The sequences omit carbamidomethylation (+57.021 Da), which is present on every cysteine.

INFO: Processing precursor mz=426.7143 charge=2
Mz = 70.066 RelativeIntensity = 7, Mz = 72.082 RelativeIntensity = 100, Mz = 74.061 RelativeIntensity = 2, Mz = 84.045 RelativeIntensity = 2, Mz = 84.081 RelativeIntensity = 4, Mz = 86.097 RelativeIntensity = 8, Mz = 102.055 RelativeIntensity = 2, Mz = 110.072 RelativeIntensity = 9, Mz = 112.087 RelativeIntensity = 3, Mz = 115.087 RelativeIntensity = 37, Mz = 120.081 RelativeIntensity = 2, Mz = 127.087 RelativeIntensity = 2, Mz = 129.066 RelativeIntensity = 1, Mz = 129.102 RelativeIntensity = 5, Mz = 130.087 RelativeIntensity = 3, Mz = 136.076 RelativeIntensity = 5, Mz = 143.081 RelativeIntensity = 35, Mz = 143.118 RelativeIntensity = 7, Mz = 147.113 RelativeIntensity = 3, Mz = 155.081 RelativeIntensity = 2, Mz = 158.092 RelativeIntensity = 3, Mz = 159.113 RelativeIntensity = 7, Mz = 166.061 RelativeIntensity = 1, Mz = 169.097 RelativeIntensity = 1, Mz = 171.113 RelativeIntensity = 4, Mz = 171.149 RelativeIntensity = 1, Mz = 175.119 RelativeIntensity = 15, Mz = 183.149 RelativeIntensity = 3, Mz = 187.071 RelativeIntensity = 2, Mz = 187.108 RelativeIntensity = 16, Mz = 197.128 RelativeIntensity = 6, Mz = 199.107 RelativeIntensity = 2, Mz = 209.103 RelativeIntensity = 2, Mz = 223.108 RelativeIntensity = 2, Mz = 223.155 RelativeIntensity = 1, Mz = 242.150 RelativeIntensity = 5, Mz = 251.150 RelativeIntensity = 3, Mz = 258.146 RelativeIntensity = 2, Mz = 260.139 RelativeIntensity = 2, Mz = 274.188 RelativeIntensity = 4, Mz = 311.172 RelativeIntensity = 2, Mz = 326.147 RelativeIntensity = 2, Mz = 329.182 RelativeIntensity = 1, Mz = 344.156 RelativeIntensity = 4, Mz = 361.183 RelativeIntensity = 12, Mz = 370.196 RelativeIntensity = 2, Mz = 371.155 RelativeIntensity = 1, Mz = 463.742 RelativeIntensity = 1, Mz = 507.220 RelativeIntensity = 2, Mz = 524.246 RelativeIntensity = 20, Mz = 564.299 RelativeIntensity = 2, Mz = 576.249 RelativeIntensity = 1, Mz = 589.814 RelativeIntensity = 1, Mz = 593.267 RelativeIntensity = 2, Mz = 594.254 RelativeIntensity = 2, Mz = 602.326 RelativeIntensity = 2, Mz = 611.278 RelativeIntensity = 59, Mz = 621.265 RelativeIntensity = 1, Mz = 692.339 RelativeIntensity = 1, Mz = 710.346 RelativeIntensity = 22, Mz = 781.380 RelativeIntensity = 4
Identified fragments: 72.08 imm(V) | 84.05 imm(E-H2O) | 102.06 imm(E) | 112.09 imm(R-NH3) | 115.09 a2 | 136.08 imm(Y) | 143.08 b2 | 143.12 int(AV-CO) | 158.09 y1-NH3 | 159.11 int(VS-CO) | 169.10 int(VS-H2O) | 171.11 int(AV) | 175.12 y1 | 187.07 int(GE) | 187.11 int(VS) | 242.15 b3 | 258.15 int(AVS) | 311.17 b4-H2O | 329.18 b4 | 344.16 y3-NH3 | 361.18 y3 | 507.22 y4-NH3 | 524.25 y4 | 593.27 y5-H2O | 594.25 y5-NH3 | 611.28 y5 | 692.34 y6-H2O | 710.35 y6 | 781.38 y7
Suggested sequence: AAVSYGER (prob. 0.99)
Chemical formula: C36H57N11O13; Matched intensity: 81%; Neutral mass: 851.414 Da

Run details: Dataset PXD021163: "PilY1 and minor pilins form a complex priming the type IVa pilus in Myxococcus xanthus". Sample: Myxococcus xanthus DK 1622. Sample conditions: strain: DK1622 derivative. For digestion, trypsin was used. Instrument: Q Exactive.